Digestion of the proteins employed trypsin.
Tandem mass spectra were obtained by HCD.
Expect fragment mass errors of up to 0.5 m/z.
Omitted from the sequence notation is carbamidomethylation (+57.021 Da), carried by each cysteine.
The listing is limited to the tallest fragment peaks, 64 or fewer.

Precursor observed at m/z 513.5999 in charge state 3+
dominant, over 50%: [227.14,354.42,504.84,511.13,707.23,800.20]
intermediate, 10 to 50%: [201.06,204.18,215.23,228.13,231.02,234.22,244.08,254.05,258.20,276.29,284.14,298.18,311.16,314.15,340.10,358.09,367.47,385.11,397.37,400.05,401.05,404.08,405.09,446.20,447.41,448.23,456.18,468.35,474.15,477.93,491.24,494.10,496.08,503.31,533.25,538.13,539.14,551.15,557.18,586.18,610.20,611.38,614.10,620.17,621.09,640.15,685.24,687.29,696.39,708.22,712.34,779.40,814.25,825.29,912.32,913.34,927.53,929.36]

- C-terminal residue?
  Lysine (K)

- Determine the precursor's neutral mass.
  1537.778 Da; that is (m/z − 1.00728) times 3.

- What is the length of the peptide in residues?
  Number of residues: 14.

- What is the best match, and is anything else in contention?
  EAVKFGAEPVNYSK - 99%

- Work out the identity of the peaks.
  201.06 (b(2)), 494.10 (y(4)-NH3), 511.13 (y(4)), 557.18 (b(5)-H2O), 610.20 (y(5)), 611.38 (y(5) M+1), 620.17 (y(11)++), 685.24 (b(7)-H2O), 707.23 (y(6)), 708.22 (y(6) M+1), 929.36 (b(9))

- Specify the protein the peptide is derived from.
  Aerobic glycerol-3-phosphate dehydrogenase (glpD, P18158), residues 183 to 196.

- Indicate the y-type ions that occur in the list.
  y4, y5, y6 and y11.

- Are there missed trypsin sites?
  The missed-cleavage count is 1, with no cut after K4.

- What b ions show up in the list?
  b2 and b9.